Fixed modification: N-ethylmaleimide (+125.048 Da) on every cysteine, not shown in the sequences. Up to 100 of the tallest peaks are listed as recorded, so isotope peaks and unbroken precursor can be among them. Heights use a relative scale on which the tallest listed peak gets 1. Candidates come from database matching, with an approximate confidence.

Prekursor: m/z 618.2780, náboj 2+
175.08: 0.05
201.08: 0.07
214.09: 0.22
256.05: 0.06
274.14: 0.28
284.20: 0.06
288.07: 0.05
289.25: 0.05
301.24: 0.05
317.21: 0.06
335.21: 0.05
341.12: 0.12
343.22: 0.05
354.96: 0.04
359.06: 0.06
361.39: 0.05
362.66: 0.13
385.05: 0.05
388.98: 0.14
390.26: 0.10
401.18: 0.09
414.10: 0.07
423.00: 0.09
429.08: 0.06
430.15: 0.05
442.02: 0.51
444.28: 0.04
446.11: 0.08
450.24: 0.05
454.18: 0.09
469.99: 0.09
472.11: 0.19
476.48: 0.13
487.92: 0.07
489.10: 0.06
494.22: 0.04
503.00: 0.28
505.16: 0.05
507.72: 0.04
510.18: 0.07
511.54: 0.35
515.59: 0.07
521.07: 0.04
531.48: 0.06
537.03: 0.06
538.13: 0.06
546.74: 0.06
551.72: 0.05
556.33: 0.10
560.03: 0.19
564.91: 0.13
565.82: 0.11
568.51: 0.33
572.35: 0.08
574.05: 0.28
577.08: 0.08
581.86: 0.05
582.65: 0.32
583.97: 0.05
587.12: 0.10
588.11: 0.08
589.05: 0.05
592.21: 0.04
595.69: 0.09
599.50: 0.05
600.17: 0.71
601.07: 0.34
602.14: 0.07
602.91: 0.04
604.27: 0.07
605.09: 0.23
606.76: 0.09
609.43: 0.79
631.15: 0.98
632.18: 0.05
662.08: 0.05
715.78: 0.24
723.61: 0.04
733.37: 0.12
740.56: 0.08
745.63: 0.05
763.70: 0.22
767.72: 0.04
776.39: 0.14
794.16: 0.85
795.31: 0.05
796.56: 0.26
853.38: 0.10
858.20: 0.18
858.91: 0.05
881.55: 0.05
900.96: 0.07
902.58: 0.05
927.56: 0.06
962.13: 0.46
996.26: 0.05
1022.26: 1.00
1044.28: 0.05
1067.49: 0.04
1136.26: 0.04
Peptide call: VNCYGANDVR
Estimated confidence: 0.99
Mods: only the fixed ones | Chemical formula: C51H78N16O18S | Precursor mass error: +1.1 ppm | Backbone bonds with an ion: 9 of 9 | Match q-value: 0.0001 | Neutral mass: 1234.541 Da
Marked peaks: 175.08 (y(1)); 214.09 (b(2)); 256.05 (y(2)-H2O); 274.14 (y(2)); 388.98 (y(3)); 414.10 (a(3)); 442.02 (b(3)); 503.00 (y(4)); 511.54 (y(8)²⁺); 568.51 (y(9)²⁺); 574.05 (y(5)); 577.08 (a(4)); 587.12 (b(4)-H2O); 605.09 (b(4)); 609.43 (prec-H2O²⁺); 631.15 (y(6)); 632.18 (y(6) 13C); 662.08 (b(5)); 733.37 (b(6)); 794.16 (y(7)); 795.31 (y(7) 13C); 962.13 (b(8)); 1022.26 (y(8)); 1044.28 (b(9)-NH3); 1136.26 (y(9))

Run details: Protein cleavage by trypsin. Fragmentation was carried out by CID, with Orbitrap Fusion Lumos as the instrument. Fragment m/z values are accurate only to about 0.5.